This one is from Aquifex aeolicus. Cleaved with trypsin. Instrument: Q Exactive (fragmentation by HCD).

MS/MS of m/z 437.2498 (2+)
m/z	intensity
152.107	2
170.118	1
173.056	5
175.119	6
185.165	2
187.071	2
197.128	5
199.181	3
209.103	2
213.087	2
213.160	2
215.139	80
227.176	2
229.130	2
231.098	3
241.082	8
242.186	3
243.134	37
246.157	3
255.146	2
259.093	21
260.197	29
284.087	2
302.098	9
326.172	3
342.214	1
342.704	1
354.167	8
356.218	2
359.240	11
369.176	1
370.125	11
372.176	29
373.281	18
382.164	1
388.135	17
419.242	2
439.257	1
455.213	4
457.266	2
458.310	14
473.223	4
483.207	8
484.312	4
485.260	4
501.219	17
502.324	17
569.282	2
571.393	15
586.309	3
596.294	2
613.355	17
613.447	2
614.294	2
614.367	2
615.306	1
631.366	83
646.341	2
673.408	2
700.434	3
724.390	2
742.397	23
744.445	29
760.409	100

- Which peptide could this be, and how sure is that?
  LEEELLK
Confidence in the match: almost certain

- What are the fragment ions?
  760.409  y6
631.366  y5
215.139  a2
243.134  b2
372.176  b3
260.197  y2
742.397  y6-H2O
259.093  EE internal
373.281  y3
502.324  y4
388.135  EEE internal
613.355  y5-H2O
501.219  b4
370.125  EEE-H2O internal
241.082  EE-H2O internal
483.207  b4-H2O
354.167  b3-H2O
485.260  EELL internal
473.223  a4
484.312  y4-H2O
231.098  EE-CO internal
199.181  LL-CO internal
242.186  y2-H2O
227.176  LL internal
596.294  b5-H2O
356.218  ELL internal

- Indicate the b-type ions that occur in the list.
  b2, b3 and b4.

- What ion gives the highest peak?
  For m/z 760.409, the assignment is y6: the last 6 residues (EEELLK), charge 1+.